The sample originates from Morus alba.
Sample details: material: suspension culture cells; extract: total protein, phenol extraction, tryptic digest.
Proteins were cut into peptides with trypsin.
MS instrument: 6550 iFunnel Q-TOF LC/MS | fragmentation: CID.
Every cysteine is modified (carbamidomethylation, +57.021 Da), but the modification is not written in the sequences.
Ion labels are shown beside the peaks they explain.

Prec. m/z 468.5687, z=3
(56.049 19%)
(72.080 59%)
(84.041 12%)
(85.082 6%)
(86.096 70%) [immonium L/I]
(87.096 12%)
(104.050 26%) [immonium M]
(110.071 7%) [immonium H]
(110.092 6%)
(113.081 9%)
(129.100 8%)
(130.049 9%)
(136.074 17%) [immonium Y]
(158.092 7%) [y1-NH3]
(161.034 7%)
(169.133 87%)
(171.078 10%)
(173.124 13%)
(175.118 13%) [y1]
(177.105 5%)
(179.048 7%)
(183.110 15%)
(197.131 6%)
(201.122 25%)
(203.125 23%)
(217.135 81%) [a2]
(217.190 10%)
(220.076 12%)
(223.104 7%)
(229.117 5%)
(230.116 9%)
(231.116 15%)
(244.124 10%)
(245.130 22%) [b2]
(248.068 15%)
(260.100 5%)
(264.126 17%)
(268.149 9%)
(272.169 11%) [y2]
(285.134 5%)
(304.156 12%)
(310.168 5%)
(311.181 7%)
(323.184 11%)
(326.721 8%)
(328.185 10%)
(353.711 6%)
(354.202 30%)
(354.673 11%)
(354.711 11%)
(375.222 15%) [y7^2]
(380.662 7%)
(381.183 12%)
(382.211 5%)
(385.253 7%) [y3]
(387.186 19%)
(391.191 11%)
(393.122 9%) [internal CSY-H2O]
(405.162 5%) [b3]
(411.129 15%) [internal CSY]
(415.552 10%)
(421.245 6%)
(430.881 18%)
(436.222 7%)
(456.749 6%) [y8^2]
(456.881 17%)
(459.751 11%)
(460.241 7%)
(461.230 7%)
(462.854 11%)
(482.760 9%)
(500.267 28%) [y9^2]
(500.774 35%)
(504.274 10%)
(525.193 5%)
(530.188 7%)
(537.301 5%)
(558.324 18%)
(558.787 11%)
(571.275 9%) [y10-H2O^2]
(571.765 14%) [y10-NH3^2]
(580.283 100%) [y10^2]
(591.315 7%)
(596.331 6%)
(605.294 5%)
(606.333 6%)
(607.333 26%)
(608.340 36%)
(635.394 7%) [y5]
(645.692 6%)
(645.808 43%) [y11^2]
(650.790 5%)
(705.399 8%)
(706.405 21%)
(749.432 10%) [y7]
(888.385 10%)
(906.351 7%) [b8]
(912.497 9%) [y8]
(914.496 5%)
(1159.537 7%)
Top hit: LMCSYGGHIIPR [confident]
Modifications: only the fixed ones
Monoisotopic mass: 1402.6850 Da
Matched intensity: 36%
Bond coverage: 10 of 11
Order not fixed by the main ion series: none